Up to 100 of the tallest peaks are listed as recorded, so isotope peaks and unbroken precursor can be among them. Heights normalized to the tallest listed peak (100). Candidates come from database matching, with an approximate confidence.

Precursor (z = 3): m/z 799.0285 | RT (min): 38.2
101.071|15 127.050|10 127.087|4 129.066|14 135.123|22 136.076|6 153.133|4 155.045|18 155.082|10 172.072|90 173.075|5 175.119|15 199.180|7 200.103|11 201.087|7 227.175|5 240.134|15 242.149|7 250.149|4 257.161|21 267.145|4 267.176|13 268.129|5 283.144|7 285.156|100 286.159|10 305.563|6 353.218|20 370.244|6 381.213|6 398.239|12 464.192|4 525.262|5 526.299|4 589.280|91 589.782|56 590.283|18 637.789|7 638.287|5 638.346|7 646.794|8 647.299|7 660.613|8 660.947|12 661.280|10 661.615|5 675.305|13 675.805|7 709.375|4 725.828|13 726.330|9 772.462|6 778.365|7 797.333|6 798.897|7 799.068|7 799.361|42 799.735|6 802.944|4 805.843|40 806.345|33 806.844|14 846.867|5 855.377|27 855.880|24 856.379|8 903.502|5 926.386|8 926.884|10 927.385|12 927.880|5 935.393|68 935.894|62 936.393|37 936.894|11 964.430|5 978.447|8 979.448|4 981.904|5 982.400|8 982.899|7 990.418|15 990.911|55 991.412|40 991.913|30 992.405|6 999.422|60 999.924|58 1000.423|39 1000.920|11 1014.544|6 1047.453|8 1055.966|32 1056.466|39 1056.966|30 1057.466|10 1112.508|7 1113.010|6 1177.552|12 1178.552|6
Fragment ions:
101.071 Imm-Q
155.045 b2-NH3
172.072 b2
173.075 b2 M+1
175.119 y1
199.180 internal-LL-CO
227.175 internal-LL
242.149 internal-LQ
257.161 a3
267.145 b3-H2O
268.129 b3-NH3
285.156 b3
286.159 b3 M+1
370.244 a4
381.213 b4-NH3
398.239 b4
464.192 y3
526.299 b5
589.280 y9++
589.782 y9++ M+1
590.283 y9++ M+2
637.789 y10-H2O++
638.287 y10-H2O++ M+1
646.794 y10++
647.299 y10++ M+1
675.305 y11++
675.805 y11++ M+1
725.828 y12++
726.330 y12++ M+1
778.365 y5
797.333 y13-NH3++
805.843 y13++
806.345 y13++ M+1
806.844 y13++ M+2
846.867 y14-NH3++
855.377 y14++
855.880 y14++ M+1
856.379 y14++ M+2
926.386 y15-H2O++
926.884 y15-NH3++
927.385 y15-NH3++ M+1
927.880 y15-NH3++ M+2
935.393 y15++
935.894 y15++ M+1
936.393 y15++ M+2
936.894 y15++ M+3
964.430 y7
990.418 y16-H2O++
990.911 y16-NH3++
991.412 y16-NH3++ M+1
991.913 y16-NH3++ M+2
999.422 y16++
999.924 y16++ M+1
1000.423 y16++ M+2
1000.920 y16++ M+3
1047.453 y17-NH3++
1055.966 y17++
1056.466 y17++ M+1
1056.966 y17++ M+2
1057.466 y17++ M+3
1112.508 y18++
1113.010 y18++ M+1
1177.552 y9
1178.552 y9 M+1
Candidate peptides:
1. GNLLQC[Carbamidomethyl]VC[Carbamidomethyl]TGN[Deamidated]GRGEWKC[Carbamidomethyl]ER (confidence 99%)
Modifications: carbamidomethylation on C6, carbamidomethylation on C8, deamidation on N11 and carbamidomethylation on C18; Elemental formula: C96H155N33O33S3; Monoisotopic mass: 2394.0627 Da; Matched intensity: 81%; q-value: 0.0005; Taxon: Mus musculus

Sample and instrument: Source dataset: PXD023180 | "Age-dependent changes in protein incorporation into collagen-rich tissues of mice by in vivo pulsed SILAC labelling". Taxon: Mus musculus. Sample conditions: treatment: pulsed SILAC heavy lysine diet. The protein sample was treated with trypsin for digestion. Peptides were fragmented with HCD.